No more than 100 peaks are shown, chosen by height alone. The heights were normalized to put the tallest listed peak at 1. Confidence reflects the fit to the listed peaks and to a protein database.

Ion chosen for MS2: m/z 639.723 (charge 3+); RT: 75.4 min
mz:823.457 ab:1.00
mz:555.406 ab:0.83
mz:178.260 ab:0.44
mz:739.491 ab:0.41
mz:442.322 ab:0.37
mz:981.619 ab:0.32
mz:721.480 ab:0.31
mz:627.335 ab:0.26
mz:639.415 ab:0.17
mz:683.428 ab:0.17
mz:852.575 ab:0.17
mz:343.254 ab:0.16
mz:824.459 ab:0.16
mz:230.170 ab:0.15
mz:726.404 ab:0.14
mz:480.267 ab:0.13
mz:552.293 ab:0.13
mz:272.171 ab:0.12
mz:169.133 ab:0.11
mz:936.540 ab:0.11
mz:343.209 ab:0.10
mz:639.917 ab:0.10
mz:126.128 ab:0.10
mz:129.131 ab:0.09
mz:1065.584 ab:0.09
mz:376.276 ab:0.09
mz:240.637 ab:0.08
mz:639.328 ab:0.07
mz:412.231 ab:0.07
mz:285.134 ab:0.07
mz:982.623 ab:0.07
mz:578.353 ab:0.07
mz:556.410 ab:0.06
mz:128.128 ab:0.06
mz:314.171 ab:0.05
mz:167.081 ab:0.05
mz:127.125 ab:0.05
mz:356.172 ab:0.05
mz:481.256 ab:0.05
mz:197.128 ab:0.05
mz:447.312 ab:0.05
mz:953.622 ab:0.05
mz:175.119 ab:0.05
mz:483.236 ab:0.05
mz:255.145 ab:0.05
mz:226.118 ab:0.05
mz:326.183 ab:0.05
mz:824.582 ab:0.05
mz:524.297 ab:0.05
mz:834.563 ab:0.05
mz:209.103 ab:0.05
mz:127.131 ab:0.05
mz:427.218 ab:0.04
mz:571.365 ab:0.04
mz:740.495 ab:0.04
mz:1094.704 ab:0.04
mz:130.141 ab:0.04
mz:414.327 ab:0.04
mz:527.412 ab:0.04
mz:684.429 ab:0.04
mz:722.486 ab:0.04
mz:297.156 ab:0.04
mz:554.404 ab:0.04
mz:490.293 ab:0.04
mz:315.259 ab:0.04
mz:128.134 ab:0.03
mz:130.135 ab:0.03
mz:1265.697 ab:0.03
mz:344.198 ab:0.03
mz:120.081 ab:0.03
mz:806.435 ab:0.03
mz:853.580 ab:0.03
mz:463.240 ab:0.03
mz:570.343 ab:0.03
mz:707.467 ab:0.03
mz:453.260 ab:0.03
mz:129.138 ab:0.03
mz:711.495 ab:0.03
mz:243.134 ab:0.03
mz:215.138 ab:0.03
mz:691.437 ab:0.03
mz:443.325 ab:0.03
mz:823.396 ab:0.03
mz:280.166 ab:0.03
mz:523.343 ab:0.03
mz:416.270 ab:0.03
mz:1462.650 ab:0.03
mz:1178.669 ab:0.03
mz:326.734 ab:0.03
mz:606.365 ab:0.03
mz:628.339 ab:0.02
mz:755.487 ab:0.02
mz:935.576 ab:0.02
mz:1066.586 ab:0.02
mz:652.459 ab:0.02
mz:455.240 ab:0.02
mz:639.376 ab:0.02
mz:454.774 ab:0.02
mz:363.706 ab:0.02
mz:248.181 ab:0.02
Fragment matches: 823.457 is y7, 555.406 is b3, 739.491 is b5, 442.322 is b2, 981.619 is b7, 721.480 is b5-H2O, 627.335 is y5, 852.575 is b6, 343.254 is b1, 824.459 is y7 13C, 230.170 is tag ion, 726.404 is y6, 480.267 is y4, 552.293 is int(PVFHA), 272.171 is y2, 169.133 is int(PV-CO), 936.540 is y8, 343.209 is y3, 126.128 is reporter ion, 129.131 is reporter ion, 1065.584 is y9, 240.637 is y4++, 412.231 is y7++, 285.134 is int(FH), 982.623 is b7 13C, 556.410 is b3 13C, 128.128 is reporter ion, 314.171 is y5++, 127.125 is reporter ion, 356.172 is int(FHA), 481.256 is int(PVFH), 197.128 is int(PV), 953.622 is a7, 175.119 is y1, 255.145 is y2-NH3, 326.183 is y3-NH3, 824.582 is a6, 834.563 is b6-H2O, 209.103 is int(HA), 127.131 is reporter ion, 427.218 is int(PSLE), 740.495 is b5 13C, 1094.704 is b8, 130.141 is reporter ion, 414.327 is a2, 527.412 is a3, 722.486 is b5-H2O 13C, 315.259 is a1, 128.134 is reporter ion, 130.135 is reporter ion, 1265.697 is y11, 344.198 is int(PVF), 120.081 is immonium F, 806.435 is y7-NH3, 853.580 is b6 13C, 463.240 is y4-NH3, 129.138 is reporter ion, 711.495 is a5, 243.134 is int(LE), 215.138 is int(LE-CO), 443.325 is b2 13C, 1178.669 is y10, 628.339 is y5 13C, 1066.586 is y9 13C, 652.459 is b4, 455.240 is int(VFHA), 363.706 is y6++
Possible identities: {"(+229.16)-LVLPSLELPVFHAPR": "high, 99%"}
Chemical formula: C89[13C]4H150N21[15N]O21; Bond coverage: 14 of 14; Neutral mass: 1916.147 Da

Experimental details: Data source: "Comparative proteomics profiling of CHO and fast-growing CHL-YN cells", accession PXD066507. Sample organism: Cricetulus griseus. RIPA lysis, DTT/iodoacetamide, SP3 cleanup, on-bead trypsin digestion, TMT10plex labelling, pooling, basic reversed-phase fractionation into 24 fractions; nanoLC C18 90 min gradient, Orbitrap Fusion Lumos, data-dependent top-15 HCD MS2. Sample details: tmt channels: CHO-K1-IgG cells, CHL-YN-IgG cells, lung tissue (triplicates); fraction: 23. Protease for the digest: trypsin. Mass spectrometer Orbitrap Fusion Lumos, fragmentation HCD.